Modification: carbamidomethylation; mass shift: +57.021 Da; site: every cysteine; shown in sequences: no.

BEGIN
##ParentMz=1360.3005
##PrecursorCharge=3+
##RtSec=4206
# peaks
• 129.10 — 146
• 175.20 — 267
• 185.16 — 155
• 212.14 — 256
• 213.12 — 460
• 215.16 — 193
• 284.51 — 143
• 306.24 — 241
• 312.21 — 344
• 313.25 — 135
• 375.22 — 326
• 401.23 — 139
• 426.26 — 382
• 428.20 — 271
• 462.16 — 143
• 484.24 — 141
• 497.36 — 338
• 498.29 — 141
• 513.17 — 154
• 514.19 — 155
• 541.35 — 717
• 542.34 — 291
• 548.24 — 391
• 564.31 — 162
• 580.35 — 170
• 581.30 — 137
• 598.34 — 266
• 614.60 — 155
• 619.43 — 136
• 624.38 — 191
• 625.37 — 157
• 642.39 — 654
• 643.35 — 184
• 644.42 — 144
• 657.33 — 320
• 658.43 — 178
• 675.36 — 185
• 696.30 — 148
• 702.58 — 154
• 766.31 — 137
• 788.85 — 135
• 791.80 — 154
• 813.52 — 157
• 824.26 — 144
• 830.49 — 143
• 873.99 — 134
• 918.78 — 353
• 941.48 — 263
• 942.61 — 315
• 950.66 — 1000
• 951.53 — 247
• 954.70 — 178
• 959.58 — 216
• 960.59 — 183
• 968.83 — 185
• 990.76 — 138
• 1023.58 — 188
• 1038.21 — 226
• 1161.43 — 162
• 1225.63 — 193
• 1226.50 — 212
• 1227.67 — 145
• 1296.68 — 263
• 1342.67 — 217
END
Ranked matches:
1. KLWLTPSQQTDGINPDVNATPGGYNSVSDEQM[Oxidation]ANQMR (0.90)
Mods: oxidation on M32
Elemental formula: C171H268N50O62S2
Precursor mass error: +0.0 ppm
Matched intensity: 31%
Bond coverage: 10 of 36
Organism: Salmonella phage
Neutral mass: 4077.880 Da
Order taken from the database: K1-W3, P6-T20, P21-V27, S28-Q31, N34-Q35
Peak assignments: 175.20: y(1)+ | 306.24: y(2)+ | 428.20: b(3)+ | 541.35: b(4)+ | 542.34: b(4)+ 13C | 548.24: y(4)+ | 619.43: y(5)+ | 624.38: b(5)-H2O+ | 642.39: b(5)+ | 643.35: b(5)+ 13C | 766.31: y(6)+ | 950.66: y(17)++ | 1225.63: y(10)+

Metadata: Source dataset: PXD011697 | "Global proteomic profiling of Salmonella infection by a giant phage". Sample organism: Salmonella phage SPN3US. Sample details: material: cells; medium: M9CA medium with glucose. Peptides were generated by digestion with trypsin. The data come from Orbitrap Fusion Lumos. MS2 resolution: low (0.5 m/z tolerance).